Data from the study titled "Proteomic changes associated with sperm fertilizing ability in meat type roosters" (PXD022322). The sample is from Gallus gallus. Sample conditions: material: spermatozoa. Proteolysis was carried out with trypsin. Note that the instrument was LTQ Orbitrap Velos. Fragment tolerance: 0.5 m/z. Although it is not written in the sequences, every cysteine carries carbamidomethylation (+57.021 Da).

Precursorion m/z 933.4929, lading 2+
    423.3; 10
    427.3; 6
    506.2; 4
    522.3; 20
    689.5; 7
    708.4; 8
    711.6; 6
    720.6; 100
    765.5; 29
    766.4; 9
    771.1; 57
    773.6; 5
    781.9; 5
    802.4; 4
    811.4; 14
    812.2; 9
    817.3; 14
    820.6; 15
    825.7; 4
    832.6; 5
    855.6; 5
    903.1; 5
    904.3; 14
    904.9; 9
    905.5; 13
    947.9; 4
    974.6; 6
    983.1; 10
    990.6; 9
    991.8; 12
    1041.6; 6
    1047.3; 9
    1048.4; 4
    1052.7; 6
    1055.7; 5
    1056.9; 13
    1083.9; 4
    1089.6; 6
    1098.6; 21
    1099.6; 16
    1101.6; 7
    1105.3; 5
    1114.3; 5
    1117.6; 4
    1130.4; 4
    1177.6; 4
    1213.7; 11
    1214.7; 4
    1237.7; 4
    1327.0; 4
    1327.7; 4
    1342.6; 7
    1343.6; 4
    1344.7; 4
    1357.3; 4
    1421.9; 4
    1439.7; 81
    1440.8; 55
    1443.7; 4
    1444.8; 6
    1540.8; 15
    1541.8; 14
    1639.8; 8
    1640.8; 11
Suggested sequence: IIVTPEDGIYGWVFTR - 0.99
Modifications: none | Chemical formula: C89H132N20O24 | Theoretical neutral mass: 1864.9723 Da | Mass error: -0.6 ppm | Bond coverage: 11 of 15 | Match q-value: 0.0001 | Neutral mass: 1864.971 Da | Order not shown by the fragments: I9-Y10, F14-R16
Fragment matches:
    423.3; 10 <y3>
    427.3; 6 <b4>
    506.2; 4 <?>
    522.3; 20 <y4>
    689.5; 7 <?>
    708.4; 8 <y5>
    711.6; 6 <?>
    720.6; 100 <y12++>
    765.5; 29 <y6>
    766.4; 9 <y6 isotope>
    771.1; 57 <y13++>
    773.6; 5 <?>
    781.9; 5 <?>
    802.4; 4 <?>
    811.4; 14 <?>
    812.2; 9 <?>
    817.3; 14 <?>
    820.6; 15 <y14++>
    825.7; 4 <?>
    832.6; 5 <?>
    855.6; 5 <?>
    903.1; 5 <?>
    904.3; 14 <?>
    904.9; 9 <?>
    905.5; 13 <?>
    947.9; 4 <?>
    974.6; 6 <?>
    983.1; 10 <?>
    990.6; 9 <?>
    991.8; 12 <?>
    1041.6; 6 <y8>
    1047.3; 9 <?>
    1048.4; 4 <?>
    1052.7; 6 <?>
    1055.7; 5 <?>
    1056.9; 13 <?>
    1083.9; 4 <?>
    1089.6; 6 <?>
    1098.6; 21 <y9>
    1099.6; 16 <y9 isotope>
    1101.6; 7 <b10>
    1105.3; 5 <?>
    1114.3; 5 <?>
    1117.6; 4 <?>
    1130.4; 4 <?>
    1177.6; 4 <?>
    1213.7; 11 <y10>
    1214.7; 4 <y10 isotope>
    1237.7; 4 <?>
    1327.0; 4 <?>
    1327.7; 4 <b12-NH3>
    1342.6; 7 <y11>
    1343.6; 4 <y11 isotope>
    1344.7; 4 <b12>
    1357.3; 4 <?>
    1421.9; 4 <y12-H2O>
    1439.7; 81 <y12>
    1440.8; 55 <y12 isotope>
    1443.7; 4 <b13>
    1444.8; 6 <?>
    1540.8; 15 <y13>
    1541.8; 14 <y13 isotope>
    1639.8; 8 <y14>
    1640.8; 11 <?>